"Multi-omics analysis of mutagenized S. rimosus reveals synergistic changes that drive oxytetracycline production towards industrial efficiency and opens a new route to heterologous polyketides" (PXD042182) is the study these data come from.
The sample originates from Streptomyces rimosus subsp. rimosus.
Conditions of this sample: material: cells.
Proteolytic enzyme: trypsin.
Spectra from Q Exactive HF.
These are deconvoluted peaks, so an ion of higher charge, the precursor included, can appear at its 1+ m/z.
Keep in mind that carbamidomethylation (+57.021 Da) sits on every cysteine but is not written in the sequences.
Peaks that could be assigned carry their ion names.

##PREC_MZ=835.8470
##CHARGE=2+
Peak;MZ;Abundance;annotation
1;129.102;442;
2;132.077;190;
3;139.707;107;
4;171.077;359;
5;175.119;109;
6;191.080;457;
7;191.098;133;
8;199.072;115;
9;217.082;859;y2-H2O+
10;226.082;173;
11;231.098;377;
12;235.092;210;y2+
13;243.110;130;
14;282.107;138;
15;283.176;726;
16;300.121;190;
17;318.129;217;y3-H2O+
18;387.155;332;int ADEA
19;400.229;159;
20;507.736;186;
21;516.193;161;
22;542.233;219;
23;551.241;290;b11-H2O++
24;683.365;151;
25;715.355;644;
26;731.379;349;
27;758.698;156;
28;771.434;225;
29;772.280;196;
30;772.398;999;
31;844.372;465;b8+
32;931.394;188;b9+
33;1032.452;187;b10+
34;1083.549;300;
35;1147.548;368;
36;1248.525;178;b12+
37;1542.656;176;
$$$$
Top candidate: KADEAEAESTSESTES [90%]
PTMs: none; Precursor error: -0.5 ppm; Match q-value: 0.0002; From protein: Small ribosomal subunit protein bS16 (rpsP, A0ABY3YXC1); Location: 131-146; Protein's organism: Streptomyces rimosus; Order taken from the database: K1-E8, S11-E12, S13-T14, E15-S16